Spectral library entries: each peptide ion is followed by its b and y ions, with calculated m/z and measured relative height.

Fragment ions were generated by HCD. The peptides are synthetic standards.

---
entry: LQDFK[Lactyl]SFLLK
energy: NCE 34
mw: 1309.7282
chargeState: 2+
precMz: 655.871
mz_values: [147.113, 242.150, 260.197, 357.177, 373.281, 404.252, 477.787, 504.245, 520.349, 599.329, 607.381, 807.497, 938.462, 954.566, 1069.593, 1197.651]
intensity_values: [292, 424, 287, 199, 216, 32, 30, 23, 204, 11, 533, 306, 19, 319, 1000, 84]
annotation: ["y1", "b2", "y2", "b3", "y3", "y6 2+", "y7 2+", "b4", "y4", "y9 2+", "y5", "y6", "b7", "y7", "y8", "y9"]

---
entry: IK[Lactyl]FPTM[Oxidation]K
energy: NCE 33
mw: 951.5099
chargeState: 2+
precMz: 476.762
mz_values: [147.113, 294.148, 314.207, 395.196, 420.220, 461.276, 492.249, 639.317, 839.433]
intensity_values: [426, 323, 813, 262, 38, 178, 1000, 937, 266]
annotation: ["y1", "y2", "b2", "y3", "y6 2+", "b3", "y4", "y5", "y6"]

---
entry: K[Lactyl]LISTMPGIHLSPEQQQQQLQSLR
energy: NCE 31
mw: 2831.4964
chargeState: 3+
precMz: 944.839
mz_values: [175.119, 252.150, 288.203, 314.207, 375.235, 427.292, 503.294, 507.289, 575.818, 615.371, 616.378, 675.876, 741.887, 744.436, 746.412, 785.403, 872.495, 910.474, 967.016, 1000.553, 1013.570, 1044.053, 1045.041, 1109.573, 1128.612, 1150.629, 1160.097, 1203.613, 1256.671, 1260.155, 1316.697, 1350.745, 1482.766, 1569.798, 1682.882, 1819.941, 1990.047]
intensity_values: [292, 8, 70, 1000, 169, 444, 123, 10, 18, 8, 118, 33, 60, 71, 29, 78, 86, 127, 8, 110, 18, 335, 349, 58, 157, 49, 68, 391, 69, 408, 27, 10, 247, 176, 22, 47, 11]
annotation: ["y1", "y4 2+", "y2", "b2", "y3", "b3", "y4", "b9 2+", "b10 2+", "b5", "y5", "b12 2+", "y12 2+", "y6", "b6", "y13 2+", "y7", "y15 2+", "y16 2+", "y8", "b9", "y18 2+", "b18 2+", "y19 2+", "y9", "b10", "y20 2+", "y21 2+", "y10", "y22 2+", "y23 2+", "b12", "y12", "y13", "y14", "y15", "y17"]

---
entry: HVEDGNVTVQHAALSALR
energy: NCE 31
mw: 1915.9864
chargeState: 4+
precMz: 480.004
mz_values: [175.119, 237.135, 288.203, 359.240, 366.177, 376.172, 419.748, 426.696, 446.272, 481.204, 483.778, 491.248, 520.258, 533.312, 538.226, 540.259, 559.356, 583.836, 630.393, 633.370, 644.307, 652.269, 679.826, 701.430, 736.368, 751.337, 776.416, 815.403, 838.489]
intensity_values: [683, 373, 130, 57, 92, 7, 221, 76, 477, 127, 82, 58, 97, 449, 497, 29, 161, 480, 433, 221, 58, 1000, 91, 417, 6, 79, 19, 19, 306]
annotation: ["y1", "b2", "y2", "y3", "b3", "b7 2+", "y8 2+", "b8 2+", "y4", "b4", "y9 2+", "b14 3+", "b15 3+", "y10 2+", "b5", "b10 2+", "y5", "y11 2+", "y6", "y12 2+", "b12 2+", "b6", "b13 2+", "y7", "b14 2+", "b7", "y15 2+", "b16 2+", "y8"]

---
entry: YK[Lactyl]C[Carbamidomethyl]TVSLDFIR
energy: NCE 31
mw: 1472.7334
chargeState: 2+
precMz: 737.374
mz_values: [175.119, 288.203, 332.195, 364.187, 435.271, 550.298, 625.265, 663.382, 750.414, 849.483, 950.531, 1299.629]
intensity_values: [1000, 72, 37, 700, 455, 36, 140, 153, 399, 172, 684, 18]
annotation: ["y1", "y2", "y5 2+", "b2", "y3", "y4", "b4", "y5", "y6", "y7", "y8", "b10"]

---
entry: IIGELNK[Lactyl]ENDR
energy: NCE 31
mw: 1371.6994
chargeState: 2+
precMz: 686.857
mz_values: [175.119, 227.175, 284.197, 290.146, 404.189, 413.239, 424.199, 480.741, 485.266, 533.231, 545.262, 573.773, 630.315, 733.348, 847.390, 960.474, 1089.517, 1146.539, 1259.623]
intensity_values: [971, 420, 94, 65, 91, 362, 40, 92, 197, 196, 8, 7, 45, 127, 293, 346, 32, 1000, 49]
annotation: ["y1", "b2", "b3", "y2", "y3", "b4", "y6 2+", "y7 2+", "b8 2+", "y4", "y8 2+", "y9 2+", "y10 2+", "y5", "y6", "y7", "y8", "y9", "y10"]